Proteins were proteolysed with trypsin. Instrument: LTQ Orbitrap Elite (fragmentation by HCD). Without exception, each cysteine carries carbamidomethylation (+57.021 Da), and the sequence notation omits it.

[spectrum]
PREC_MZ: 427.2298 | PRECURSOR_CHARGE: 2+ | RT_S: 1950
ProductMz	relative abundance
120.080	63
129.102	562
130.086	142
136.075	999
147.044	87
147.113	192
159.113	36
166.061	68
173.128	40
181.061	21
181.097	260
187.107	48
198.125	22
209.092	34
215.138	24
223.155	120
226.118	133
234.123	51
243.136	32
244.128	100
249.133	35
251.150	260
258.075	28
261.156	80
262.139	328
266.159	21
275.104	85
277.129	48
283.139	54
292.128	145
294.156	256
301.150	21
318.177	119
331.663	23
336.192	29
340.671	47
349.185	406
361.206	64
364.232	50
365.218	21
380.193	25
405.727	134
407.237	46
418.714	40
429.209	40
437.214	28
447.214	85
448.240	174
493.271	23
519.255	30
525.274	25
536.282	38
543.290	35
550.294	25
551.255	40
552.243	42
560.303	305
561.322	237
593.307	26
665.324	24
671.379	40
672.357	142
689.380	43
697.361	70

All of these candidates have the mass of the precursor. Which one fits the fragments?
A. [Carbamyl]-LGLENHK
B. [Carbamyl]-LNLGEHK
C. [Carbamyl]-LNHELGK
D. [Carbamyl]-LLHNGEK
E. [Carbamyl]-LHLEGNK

[Carbamyl]-LHLEGNK (E). Matched b and y ions stand at 3 for A, 3 for B, 3 for C, 5 for D and 10 for E.

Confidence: probable
Explained peaks: a1 (129.10), y1-NH3 (130.09), y1 (147.11), y2-NH3 (244.13), y2 (261.16), a2 (266.16), b2 (294.16), y3-NH3 (301.15), y3 (318.18), y6-NH3 2+ (340.67), y6 2+ (349.19), int. HLE (380.19), b3 (407.24), precursor-NH3 2+ (418.71), y4-H2O (429.21), int. HLEG (437.21), b4 (536.28), y5 (560.30), b5 (593.31), y6 (697.36)